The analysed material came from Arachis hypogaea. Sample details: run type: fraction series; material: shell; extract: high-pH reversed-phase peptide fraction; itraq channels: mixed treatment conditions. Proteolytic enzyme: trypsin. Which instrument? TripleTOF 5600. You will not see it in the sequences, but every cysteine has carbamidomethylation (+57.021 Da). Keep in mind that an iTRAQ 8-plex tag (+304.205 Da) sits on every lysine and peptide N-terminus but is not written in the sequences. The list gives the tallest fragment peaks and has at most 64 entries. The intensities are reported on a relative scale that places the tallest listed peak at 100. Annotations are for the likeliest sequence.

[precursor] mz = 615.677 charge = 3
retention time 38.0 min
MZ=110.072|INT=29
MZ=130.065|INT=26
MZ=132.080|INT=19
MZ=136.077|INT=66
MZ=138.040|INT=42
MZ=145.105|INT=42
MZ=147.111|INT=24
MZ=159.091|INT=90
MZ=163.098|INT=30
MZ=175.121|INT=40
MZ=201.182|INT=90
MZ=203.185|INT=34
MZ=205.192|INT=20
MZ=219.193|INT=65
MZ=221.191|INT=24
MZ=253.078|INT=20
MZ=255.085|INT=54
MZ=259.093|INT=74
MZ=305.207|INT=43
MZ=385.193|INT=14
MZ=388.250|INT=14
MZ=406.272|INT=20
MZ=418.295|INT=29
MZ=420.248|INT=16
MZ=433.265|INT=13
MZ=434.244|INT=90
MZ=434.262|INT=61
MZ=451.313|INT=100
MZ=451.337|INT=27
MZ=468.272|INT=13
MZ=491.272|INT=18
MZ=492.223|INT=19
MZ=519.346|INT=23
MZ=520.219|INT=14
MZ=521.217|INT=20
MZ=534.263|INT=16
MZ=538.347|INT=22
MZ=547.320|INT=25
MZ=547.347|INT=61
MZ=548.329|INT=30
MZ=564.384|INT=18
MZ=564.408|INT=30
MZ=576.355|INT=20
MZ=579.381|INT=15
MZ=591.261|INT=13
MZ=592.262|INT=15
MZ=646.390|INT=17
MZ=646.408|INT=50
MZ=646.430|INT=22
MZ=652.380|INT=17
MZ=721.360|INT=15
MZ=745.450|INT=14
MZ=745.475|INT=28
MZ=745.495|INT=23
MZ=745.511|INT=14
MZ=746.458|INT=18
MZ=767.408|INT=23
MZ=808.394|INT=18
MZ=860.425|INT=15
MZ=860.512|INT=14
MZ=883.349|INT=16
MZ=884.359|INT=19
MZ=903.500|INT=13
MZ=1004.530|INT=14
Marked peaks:
mz,ion
451.31,y1 +K
538.35,y2 +S
767.41,y4 +DN
434.26,b1 +E
547.35,b2 +I
646.41,b3 +V
745.48,b4 +V
519.35,a2
159.09,imm(W)
Candidate: EIVVWFDNSK
Probability correct: 99%
Modified residues: only the fixed ones
Explained intensity: 24%
Residues the ladder does not order: W5-F6, D7-N8